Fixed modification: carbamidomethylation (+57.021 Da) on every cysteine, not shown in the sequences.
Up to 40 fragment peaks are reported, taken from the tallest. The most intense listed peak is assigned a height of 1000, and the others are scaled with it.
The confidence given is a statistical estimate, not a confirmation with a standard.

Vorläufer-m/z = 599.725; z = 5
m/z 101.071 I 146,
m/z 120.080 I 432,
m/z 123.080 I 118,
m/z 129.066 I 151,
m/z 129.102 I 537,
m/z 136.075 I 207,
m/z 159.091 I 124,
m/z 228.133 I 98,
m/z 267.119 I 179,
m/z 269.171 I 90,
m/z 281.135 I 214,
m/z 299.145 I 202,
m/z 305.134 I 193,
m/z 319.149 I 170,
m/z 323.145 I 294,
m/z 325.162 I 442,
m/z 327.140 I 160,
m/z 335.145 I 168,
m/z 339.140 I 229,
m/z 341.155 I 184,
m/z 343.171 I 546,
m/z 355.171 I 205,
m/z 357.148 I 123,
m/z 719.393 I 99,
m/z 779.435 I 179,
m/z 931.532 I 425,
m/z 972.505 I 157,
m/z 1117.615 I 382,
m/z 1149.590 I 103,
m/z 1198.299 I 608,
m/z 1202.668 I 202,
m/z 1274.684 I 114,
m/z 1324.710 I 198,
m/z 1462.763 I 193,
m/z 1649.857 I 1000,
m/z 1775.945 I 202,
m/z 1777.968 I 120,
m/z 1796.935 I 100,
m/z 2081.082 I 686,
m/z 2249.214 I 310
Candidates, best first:
- AGASSMKLPLNKFPGFAKPGMEQYLLAK | uncertain, 60%
Fragment annotation:
y10	1149.590
y15	1649.857
y16	1796.935
y20	2249.214
b2	129.066
y1-H2O	129.102
a2	101.071
Imm-F	120.080
Imm-Y	136.075

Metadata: The study's record names Homo sapiens and Mus musculus. Digest: trypsin. Processing: isotope clusters collapsed and converted to charge 1; other peaks left as measured.